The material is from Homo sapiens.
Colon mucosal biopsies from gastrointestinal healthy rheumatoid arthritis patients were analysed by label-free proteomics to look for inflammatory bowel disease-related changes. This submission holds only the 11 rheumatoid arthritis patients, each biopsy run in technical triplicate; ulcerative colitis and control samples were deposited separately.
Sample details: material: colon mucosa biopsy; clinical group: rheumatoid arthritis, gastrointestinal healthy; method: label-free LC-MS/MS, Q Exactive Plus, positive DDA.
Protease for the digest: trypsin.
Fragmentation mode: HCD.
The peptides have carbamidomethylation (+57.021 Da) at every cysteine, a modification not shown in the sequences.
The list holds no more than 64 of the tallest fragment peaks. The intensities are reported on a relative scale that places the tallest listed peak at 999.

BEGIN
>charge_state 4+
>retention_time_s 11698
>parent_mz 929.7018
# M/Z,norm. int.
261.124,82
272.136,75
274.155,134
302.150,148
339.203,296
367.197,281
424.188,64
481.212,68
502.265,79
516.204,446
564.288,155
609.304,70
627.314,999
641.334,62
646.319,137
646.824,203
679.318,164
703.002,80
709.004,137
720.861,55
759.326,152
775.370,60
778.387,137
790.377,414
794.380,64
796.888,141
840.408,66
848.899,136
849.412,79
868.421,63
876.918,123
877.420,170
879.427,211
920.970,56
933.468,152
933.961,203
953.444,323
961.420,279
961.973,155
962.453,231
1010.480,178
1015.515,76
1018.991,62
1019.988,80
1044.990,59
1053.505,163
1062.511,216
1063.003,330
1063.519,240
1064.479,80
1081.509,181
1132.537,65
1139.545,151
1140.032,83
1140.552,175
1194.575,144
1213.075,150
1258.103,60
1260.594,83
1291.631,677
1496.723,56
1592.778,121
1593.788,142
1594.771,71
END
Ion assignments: int(YP) (261.124); b2 (272.136); int(PGF) (302.150); int(PLQ) (339.203); y3 (367.197); int(YYP) (424.188); int(PLQY) (502.265); b4 (516.204); y5 (627.314); y10++ (646.319); y10++ 13C (646.824); b6 (759.326); y6 (790.377); y13++ (796.888); y14++ (840.408); b15++ (876.918); b15++ 13C (877.420); b16++ (933.468); y7 (953.444); b17++ (961.973); b18-NH3++ (1010.480); b18++ (1018.991); b19-H2O++ (1053.505); b19++ (1062.511); b19++ 13C (1063.003); y8-NH3 (1064.479); y8 (1081.509); b21++ (1139.545); y9 (1194.575); b22++ (1213.075); y10 (1291.631); y13 (1592.778); b28++ (1593.788)
Assignment: RDEDKDKVGNVEYFGLGNSPGFPLQYYPYYGK, 0.99
Calculated monoisotopic mass: 3714.7631 Da | Error: +4.0 ppm | Protein: Sodium/potassium-transporting ATPase subunit beta-1 (ATP1B1, P05026) | Protein positions: 217-248 | Species: Homo sapiens | Precursor neutral mass: 3714.778 Da | Order taken from the database: R1-D2, E3-D4, K5-D6, K7-G15, P20-G21, Y30-K32